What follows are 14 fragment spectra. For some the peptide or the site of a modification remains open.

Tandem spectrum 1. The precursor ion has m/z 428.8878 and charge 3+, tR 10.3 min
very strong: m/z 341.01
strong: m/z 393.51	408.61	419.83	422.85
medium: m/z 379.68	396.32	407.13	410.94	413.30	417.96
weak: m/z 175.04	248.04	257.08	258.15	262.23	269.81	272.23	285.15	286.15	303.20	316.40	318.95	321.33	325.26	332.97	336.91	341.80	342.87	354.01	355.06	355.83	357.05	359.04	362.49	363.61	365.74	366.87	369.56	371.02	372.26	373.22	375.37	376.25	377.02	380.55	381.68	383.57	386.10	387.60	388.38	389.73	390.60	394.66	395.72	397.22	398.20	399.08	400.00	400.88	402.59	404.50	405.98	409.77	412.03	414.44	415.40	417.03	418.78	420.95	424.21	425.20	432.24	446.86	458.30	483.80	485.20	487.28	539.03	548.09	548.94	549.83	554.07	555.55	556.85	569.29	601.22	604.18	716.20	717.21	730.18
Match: none found

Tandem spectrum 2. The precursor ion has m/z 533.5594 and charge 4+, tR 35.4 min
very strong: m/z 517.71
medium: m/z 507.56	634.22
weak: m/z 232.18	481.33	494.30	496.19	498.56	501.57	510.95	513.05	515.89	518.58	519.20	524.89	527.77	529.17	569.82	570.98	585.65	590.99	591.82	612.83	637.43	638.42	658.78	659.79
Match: unidentified

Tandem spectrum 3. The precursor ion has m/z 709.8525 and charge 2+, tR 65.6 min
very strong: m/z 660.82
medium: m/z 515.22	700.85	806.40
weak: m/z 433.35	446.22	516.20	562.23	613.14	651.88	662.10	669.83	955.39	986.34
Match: (tmt)-SES(ph)PFEGK(tmt)
Confidence in the match: 85%
PTMs: a TMT 6/10/11-plex tag on the N-terminus, phosphorylation on S3 and a TMT 6/10/11-plex tag on K8
Molecular formula: C54[13C]8H98N11[15N]2O22P
Error: +0.6 ppm
Organism: Mus musculus
Order not fixed by the main ion series: S1-E2, P4-F5, G7-K8
Matched peaks: 660.82 precursor-H3PO4(2+), 806.40 y5, 515.22 b3-H3PO4, 700.85 precursor-H2O(2+), 433.35 y2, 986.34 b6, 446.22 b2, 516.20 b3-H3PO4 M+1, 955.39 y6-H2O, 562.23 y3

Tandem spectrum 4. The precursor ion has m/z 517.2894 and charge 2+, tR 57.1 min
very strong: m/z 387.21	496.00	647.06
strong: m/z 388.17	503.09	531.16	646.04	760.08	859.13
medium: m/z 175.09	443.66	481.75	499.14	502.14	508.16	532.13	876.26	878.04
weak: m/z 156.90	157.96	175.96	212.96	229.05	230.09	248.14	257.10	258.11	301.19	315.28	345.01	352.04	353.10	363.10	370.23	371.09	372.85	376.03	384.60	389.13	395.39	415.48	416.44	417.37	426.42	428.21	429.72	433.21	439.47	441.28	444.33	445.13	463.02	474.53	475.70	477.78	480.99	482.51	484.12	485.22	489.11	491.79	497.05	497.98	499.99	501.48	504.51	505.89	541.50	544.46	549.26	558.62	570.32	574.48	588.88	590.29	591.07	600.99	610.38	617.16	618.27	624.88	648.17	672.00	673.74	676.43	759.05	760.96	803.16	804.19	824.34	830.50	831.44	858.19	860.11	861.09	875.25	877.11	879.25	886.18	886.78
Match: unknown

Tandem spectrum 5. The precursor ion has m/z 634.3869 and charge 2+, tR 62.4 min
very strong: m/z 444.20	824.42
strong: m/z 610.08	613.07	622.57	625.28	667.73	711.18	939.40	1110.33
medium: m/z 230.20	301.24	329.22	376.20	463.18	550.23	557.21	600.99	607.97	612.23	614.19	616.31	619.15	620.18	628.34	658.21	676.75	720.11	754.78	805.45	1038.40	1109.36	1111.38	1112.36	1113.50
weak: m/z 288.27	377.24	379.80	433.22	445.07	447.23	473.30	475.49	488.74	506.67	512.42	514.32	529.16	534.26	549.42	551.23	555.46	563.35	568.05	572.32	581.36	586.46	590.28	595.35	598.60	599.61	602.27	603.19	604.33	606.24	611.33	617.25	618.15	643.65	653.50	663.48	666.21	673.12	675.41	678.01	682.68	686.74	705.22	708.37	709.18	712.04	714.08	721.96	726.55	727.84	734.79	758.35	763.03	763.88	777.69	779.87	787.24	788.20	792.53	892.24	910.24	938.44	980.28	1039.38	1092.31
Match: not identified

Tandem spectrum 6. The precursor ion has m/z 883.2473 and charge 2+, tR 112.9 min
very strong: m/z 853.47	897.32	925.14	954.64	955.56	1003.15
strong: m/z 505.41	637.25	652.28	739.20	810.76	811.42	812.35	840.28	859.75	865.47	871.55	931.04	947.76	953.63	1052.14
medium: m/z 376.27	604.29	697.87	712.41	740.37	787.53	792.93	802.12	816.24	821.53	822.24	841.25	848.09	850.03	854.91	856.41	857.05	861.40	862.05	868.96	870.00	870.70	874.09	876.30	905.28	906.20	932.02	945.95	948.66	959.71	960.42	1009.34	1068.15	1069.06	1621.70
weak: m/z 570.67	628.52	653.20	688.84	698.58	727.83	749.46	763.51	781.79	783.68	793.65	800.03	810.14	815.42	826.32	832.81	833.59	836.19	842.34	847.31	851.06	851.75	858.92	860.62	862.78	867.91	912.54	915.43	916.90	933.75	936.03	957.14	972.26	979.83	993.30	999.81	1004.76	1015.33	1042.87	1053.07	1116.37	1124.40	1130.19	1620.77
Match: no confident match

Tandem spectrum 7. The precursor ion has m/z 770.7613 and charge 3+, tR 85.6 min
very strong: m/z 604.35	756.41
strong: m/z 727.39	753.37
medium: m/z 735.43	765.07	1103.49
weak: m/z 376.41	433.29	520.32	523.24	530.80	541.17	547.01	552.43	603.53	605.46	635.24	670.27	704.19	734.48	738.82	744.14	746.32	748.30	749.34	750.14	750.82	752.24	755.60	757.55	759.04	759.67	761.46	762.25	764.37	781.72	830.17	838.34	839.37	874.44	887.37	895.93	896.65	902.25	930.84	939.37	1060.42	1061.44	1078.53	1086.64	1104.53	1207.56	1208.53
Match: not identified

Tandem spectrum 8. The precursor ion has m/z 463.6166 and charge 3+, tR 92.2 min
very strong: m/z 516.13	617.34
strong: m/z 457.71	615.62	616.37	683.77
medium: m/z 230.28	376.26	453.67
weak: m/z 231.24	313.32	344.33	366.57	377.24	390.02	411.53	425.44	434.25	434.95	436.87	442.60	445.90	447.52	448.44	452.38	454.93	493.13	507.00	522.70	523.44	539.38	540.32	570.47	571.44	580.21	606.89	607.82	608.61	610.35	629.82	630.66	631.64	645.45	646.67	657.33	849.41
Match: no confident match

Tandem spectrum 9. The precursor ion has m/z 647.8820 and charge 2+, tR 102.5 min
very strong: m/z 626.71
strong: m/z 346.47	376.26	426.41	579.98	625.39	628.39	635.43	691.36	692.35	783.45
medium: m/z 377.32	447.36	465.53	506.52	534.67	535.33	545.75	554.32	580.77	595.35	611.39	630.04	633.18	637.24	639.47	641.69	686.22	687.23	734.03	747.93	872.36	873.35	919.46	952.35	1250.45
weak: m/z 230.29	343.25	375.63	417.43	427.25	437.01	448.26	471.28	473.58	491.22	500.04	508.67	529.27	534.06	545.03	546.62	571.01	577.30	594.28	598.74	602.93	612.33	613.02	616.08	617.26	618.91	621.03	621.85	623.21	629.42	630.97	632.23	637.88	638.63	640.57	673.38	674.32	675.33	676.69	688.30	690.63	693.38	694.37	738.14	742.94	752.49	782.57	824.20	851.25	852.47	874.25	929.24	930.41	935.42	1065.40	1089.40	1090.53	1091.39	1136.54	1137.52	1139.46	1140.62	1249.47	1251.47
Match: no reliable match

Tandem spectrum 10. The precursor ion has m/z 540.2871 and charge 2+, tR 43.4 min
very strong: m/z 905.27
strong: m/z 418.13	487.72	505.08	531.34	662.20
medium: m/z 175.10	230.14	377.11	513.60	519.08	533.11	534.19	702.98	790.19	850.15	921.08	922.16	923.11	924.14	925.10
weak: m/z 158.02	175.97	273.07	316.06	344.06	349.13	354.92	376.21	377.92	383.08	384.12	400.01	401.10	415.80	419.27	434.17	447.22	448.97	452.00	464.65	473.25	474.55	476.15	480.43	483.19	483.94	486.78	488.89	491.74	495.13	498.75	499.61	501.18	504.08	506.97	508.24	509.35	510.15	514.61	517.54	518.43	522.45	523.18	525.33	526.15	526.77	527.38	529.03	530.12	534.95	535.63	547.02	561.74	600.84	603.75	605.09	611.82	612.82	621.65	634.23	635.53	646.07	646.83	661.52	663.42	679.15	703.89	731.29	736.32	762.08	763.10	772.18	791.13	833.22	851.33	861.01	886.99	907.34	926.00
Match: (tmt)-FGVEQDR
Confidence in the match: 80%
Matched peaks: 905.27 b6, 662.20 b4, 531.34 precursor-H2O(2+), 505.08 a3, 418.13 y3, 175.10 y1, 533.11 b3, 702.98 y6, 790.19 b5, 377.11 b1, 534.19 b3 M+1, 434.17 b2, 529.03 y4-H2O, 634.23 a4, 703.89 y6 M+1, 349.13 a1, 401.10 y3-NH3, 646.07 y5, 547.02 y4, 791.13 b5 M+1, 158.02 y1-NH3, 419.27 y3 M+1, 377.92 b1 M+1

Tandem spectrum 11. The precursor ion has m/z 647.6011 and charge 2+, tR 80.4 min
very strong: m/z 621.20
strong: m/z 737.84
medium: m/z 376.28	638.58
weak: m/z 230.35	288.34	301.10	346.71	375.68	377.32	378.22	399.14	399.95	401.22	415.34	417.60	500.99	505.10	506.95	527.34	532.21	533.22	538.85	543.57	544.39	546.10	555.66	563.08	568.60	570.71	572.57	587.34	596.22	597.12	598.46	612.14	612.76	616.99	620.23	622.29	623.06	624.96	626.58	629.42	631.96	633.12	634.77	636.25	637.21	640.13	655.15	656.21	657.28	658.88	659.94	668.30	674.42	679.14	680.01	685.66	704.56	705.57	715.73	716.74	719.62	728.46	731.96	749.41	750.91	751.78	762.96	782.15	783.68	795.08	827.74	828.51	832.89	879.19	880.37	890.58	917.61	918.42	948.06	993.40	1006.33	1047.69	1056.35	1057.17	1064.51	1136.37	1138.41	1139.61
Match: none found

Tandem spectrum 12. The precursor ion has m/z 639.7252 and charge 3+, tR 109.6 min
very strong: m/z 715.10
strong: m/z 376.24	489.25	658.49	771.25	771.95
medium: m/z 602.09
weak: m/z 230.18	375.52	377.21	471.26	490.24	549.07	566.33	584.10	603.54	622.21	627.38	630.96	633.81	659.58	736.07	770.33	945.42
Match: (tmt)-PYVENIWALLLK(tmt)
Confidence in the match: 90%
PTMs: a TMT 6/10/11-plex tag on the N-terminus and a TMT 6/10/11-plex tag on K12
Molecular formula: C88[13C]8H151N17[15N]2O21
Error: -0.2 ppm
Order not fixed by the main ion series: P1-Y2, V3-I6
Matched peaks: 715.10 b10(2+), 771.95 b11(2+), 376.24 y1, 658.49 b9(2+), 489.25 y2, 602.09 b8(2+), 377.21 y1 M+1, 490.24 b2, 566.33 b7(2+), 633.81 precursor-H2O(3+), 471.26 y2-H2O, 945.42 b6

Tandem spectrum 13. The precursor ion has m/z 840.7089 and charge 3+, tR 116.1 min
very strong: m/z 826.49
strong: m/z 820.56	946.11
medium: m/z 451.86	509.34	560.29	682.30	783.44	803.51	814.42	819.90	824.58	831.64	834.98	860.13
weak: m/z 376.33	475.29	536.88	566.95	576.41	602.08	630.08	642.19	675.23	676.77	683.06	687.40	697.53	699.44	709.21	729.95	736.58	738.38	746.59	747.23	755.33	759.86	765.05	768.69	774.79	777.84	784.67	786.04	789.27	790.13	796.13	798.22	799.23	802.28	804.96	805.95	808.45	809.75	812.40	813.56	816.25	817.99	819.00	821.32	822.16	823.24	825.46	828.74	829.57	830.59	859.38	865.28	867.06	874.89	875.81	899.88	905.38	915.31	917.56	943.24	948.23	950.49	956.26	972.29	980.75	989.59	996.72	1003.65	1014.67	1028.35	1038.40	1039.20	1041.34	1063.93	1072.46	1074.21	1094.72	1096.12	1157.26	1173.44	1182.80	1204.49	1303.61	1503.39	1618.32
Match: unassigned

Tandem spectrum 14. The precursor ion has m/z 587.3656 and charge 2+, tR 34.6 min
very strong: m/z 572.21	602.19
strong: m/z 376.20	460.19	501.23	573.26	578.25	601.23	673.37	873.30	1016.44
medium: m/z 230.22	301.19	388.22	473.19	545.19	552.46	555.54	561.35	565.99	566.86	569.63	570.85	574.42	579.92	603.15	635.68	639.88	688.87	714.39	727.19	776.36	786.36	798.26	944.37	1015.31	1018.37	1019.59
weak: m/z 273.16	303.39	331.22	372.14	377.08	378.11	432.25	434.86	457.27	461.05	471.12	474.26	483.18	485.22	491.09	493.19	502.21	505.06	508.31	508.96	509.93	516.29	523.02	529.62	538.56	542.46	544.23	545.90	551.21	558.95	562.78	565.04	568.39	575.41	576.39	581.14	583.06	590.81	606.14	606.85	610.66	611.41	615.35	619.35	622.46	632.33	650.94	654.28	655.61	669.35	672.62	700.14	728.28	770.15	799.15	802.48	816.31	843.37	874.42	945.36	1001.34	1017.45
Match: (tmt)-ASLAPEK(tmt)
Confidence in the match: 80%
Matched peaks: 572.21 b4, 602.19 y3, 578.25 precursor-H2O(2+), 376.20 y1, 673.37 y4, 501.23 b3, 873.30 y6, 798.26 b6, 388.22 b2, 301.19 b1, 603.15 y3 M+1, 786.36 y5, 473.19 a3, 377.08 y1 M+1, 273.16 a1, 483.18 b3-H2O, 799.15 b6 M+1, 874.42 y6 M+1, 505.06 y2, 502.21 b3 M+1, 669.35 b5

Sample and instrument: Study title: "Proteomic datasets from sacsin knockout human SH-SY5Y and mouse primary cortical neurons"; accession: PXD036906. The sample was taken from Mus musculus. The peptides come from proteins digested with trypsin. Fragmentation was carried out by CID. Expect fragment mass errors of up to 0.5 m/z.